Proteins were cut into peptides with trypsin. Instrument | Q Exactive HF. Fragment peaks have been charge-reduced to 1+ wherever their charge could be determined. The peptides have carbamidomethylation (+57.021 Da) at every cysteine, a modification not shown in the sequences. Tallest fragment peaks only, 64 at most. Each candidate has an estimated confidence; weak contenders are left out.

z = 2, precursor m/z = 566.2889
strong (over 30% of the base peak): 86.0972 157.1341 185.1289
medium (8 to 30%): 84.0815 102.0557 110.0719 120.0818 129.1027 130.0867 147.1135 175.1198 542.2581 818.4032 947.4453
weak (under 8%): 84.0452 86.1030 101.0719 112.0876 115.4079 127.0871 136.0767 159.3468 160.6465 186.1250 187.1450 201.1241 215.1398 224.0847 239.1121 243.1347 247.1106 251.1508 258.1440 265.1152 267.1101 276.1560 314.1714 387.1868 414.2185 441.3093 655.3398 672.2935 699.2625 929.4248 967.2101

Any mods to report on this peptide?
None.

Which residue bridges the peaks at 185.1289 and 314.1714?
The peaks are 129.0425 apart, matching glutamate (E) with residue mass 129.0426.

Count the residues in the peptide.
9 residues.

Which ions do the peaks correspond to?
y1+ +K = 147.1135, y2+ +E = 276.1560, y4+ +HE = 542.2581, y5+ +L = 655.3398, y6+ +Y = 818.4032, y7+ +E = 947.4453, b2+ +AL = 185.1289, b3+ +E = 314.1714, y1-H2O+ = 129.1027, y1-NH3+ = 130.0867, y2-H2O+ = 258.1440, y3-H2O+ = 387.1868, a2+ = 157.1341, int LE-CO = 215.1398, int HE-CO = 239.1121, int LE = 243.1347, int LH = 251.1508, int HE = 267.1101, Imm-E-H2O = 84.0452, Imm-K-NH3 = 84.0815, Imm-L/I = 86.0972, Imm-E = 102.0557, Imm-H = 110.0719, Imm-Y = 136.0767

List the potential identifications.
ALEYLHEEK
Posterior probability: 99%

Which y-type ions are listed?
y1, y2, y4, y5, y6 and y7.